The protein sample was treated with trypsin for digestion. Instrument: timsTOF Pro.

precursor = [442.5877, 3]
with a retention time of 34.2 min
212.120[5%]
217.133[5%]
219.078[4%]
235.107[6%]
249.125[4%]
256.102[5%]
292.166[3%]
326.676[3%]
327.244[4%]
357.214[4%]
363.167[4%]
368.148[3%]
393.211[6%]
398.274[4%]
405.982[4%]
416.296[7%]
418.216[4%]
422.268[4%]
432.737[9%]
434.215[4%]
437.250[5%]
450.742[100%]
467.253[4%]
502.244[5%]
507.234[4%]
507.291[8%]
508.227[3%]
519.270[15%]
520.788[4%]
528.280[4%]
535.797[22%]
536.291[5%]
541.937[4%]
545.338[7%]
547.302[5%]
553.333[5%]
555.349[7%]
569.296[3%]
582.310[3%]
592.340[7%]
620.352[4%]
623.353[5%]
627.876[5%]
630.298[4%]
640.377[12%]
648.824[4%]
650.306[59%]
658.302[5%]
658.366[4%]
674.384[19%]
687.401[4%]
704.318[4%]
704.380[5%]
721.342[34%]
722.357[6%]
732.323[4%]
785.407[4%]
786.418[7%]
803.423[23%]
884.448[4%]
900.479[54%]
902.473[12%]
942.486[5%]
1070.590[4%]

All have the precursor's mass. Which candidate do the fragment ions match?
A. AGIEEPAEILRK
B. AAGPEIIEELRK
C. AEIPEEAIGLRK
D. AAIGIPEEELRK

D. Tally of matched b and y ions: 1 for A, 4 for B, 1 for C and 10 for D.

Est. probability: 0.99
Peaks accounted for: 416.30 is y3; 545.34 is y4; 674.38 is y5; 803.42 is y6; 900.48 is y7; 450.74 is y7++; 507.29 is y8++; 1070.59 is y9; 535.80 is y9++; 592.34 is y10++; 785.41 is y6-H2O; 393.21 is y6-H2O++; 528.28 is int EELR